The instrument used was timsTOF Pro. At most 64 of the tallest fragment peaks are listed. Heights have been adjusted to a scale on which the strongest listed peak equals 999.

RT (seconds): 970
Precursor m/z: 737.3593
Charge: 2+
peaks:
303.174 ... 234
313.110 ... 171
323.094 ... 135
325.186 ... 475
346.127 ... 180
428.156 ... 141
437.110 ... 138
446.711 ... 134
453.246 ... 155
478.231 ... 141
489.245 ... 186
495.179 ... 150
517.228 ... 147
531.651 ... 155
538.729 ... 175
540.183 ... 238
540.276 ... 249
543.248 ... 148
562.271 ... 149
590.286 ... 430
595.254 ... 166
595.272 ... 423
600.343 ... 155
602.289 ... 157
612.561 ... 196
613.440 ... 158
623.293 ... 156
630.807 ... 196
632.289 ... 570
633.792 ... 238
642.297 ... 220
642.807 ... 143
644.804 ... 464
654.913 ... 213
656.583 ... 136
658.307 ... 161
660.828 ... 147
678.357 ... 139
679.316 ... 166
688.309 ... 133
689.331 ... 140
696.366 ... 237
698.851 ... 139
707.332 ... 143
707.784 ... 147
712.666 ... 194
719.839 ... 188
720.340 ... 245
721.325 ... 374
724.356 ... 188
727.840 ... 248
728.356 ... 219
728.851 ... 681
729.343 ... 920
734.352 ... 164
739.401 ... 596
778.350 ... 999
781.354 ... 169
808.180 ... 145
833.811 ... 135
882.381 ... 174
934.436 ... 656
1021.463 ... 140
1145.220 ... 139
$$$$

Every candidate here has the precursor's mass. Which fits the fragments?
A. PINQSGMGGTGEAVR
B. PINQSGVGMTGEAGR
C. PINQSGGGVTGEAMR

B fits best. In terms of matched b and y ions, the counts are 6 for A, 12 for B and 6 for C.

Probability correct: 99%
Peak assignments: 303.174: y3 +AGR, 489.245: y5 +GE, 590.286: y6 +T, 721.325: y7 +M, 778.350: y8 +G, 934.436: y10 +GV, 1021.463: y11 +S, 632.289: y13++ +NQ, 325.186: b3 +PIN, 453.246: b4 +Q, 540.276: b5 +S, 696.366: b7 +GV, 678.357: b7-H2O, 728.356: precursor-H2O++, 728.851: precursor-NH3++